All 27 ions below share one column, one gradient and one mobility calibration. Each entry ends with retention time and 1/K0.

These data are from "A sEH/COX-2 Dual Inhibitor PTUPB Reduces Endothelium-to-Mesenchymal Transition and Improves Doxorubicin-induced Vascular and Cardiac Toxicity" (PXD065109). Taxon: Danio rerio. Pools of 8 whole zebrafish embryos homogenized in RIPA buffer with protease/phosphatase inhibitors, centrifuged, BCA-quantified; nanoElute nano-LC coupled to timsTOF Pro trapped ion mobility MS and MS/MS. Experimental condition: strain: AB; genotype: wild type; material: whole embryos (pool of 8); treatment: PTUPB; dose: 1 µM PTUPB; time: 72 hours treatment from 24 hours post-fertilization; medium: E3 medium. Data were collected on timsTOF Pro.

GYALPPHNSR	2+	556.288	22.9	0.875
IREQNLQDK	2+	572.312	18.3	0.854
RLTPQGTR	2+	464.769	17.1	0.784
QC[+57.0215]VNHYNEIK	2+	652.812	20.8	0.915
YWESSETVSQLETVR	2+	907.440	56.8	1.047
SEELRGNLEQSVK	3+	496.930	26.0	0.743
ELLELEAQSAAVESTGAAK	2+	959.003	57.5	1.128
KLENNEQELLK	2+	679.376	26.9	0.984
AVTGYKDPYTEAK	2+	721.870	24.6	0.983
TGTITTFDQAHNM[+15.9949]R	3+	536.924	25.6	0.782
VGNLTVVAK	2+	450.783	28.0	0.761
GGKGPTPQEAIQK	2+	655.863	21.2	0.904
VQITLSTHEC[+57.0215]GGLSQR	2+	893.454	63.3	1.099
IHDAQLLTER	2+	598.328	27.3	0.885
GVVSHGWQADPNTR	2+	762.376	25.6	0.991
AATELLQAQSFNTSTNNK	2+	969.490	52.8	1.102
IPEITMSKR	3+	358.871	28.5	0.690
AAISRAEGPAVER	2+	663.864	22.4	0.934
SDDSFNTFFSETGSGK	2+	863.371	58.1	1.023
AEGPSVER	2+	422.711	18.5	0.747
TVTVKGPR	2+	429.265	19.0	0.781
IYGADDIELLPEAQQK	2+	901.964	60.5	1.071
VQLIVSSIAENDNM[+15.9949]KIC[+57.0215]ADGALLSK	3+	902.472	67.7	0.975
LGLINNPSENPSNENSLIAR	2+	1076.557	60.1	1.158
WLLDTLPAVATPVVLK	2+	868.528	68.2	1.027
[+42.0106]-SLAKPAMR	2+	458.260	26.2	0.820
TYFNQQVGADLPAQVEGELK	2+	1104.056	61.3	1.185